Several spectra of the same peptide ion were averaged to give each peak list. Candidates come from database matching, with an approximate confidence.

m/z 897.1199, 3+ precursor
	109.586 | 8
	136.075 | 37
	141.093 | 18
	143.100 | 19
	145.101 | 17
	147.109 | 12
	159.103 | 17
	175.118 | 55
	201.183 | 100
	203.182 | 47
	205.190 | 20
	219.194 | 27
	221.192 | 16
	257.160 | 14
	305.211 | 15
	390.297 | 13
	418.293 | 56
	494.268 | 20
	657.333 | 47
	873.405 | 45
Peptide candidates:
1. [iTRAQ8plex]-LTTFEDDEK[iTRAQ8plex]ESEYGYVR (prob. 90%)
Calculated monoisotopic mass: 2688.3380 Da | Explained intensity: 50% | Cleavages seen: 5 of 16 | Source protein: V-type proton ATPase catalytic subunit A (VHA-A, O23654) | Position in protein: 9-25 | Organism: Arabidopsis thaliana | Residues the ladder does not order: T2-E10, S11-E12, G14-V16
Assignments:
	109.586 | 8 "n/a"
	136.075 | 37 "Imm-Y"
	141.093 | 18 "n/a"
	143.100 | 19 "n/a"
	145.101 | 17 "n/a"
	147.109 | 12 "n/a"
	159.103 | 17 "n/a"
	175.118 | 55 "y1"
	201.183 | 100 "n/a"
	203.182 | 47 "n/a"
	205.190 | 20 "n/a"
	219.194 | 27 "n/a"
	221.192 | 16 "n/a"
	257.160 | 14 "y2-NH3"
	305.211 | 15 "tag ion"
	390.297 | 13 "a1"
	418.293 | 56 "b1"
	494.268 | 20 "y4"
	657.333 | 47 "y5"
	873.405 | 45 "y7"

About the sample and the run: This sample is of Arabidopsis thaliana origin. Dissociation method: HCD.